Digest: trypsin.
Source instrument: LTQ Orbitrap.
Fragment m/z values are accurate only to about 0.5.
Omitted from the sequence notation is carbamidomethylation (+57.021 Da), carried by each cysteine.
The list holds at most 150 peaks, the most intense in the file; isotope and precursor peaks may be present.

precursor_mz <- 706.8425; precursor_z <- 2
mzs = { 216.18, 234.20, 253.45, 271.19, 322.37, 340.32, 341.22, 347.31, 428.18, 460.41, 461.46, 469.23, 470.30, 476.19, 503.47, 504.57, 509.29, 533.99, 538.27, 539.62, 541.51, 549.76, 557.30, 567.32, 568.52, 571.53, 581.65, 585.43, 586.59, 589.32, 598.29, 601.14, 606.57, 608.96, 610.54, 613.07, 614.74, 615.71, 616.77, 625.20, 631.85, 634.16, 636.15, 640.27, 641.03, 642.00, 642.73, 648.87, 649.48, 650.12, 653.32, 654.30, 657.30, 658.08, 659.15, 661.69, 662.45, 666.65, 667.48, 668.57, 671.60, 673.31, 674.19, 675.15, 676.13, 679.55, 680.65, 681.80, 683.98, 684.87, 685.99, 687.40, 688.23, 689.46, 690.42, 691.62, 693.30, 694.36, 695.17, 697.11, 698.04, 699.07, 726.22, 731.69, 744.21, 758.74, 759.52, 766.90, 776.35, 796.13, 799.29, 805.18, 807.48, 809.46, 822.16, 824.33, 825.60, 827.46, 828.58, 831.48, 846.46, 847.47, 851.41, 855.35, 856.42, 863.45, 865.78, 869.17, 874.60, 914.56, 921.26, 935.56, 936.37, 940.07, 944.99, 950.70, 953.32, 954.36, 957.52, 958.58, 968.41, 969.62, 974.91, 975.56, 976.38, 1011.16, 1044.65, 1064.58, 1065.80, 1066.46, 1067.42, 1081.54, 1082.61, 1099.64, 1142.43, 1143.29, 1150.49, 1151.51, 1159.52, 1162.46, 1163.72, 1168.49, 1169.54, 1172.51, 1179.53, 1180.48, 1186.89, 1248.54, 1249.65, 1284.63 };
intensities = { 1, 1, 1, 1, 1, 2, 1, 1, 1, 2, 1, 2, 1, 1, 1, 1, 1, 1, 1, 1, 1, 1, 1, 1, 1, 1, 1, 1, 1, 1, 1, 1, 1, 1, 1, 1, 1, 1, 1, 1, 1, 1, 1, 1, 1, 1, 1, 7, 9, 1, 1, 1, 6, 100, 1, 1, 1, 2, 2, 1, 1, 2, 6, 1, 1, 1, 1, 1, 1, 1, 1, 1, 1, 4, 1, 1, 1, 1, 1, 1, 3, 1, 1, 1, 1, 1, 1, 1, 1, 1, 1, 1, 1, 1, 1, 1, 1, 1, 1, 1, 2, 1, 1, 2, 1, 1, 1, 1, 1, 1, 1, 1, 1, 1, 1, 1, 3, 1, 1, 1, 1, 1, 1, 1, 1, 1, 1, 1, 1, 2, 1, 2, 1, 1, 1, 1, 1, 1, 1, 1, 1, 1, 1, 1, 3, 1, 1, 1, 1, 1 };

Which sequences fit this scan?
* RNS(+79.97)ESGLELLSK: confident

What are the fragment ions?
b3-H3PO4	340.32
b4-H3PO4	469.23
b4-H3PO4 M+1	470.30
precursor-H3PO4²⁺	658.08
precursor-H2O²⁺	698.04
b8	953.32
b8 M+1	954.36
b10	1179.53
b10 M+1	1180.48

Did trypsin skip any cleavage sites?
The chain stayed uncut after R1, which makes 1.

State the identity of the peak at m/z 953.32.
The signal at m/z 953.32 is annotated b8: the first 8 residues (RNSESGLE), charge 1+.

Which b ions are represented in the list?
b8 and b10.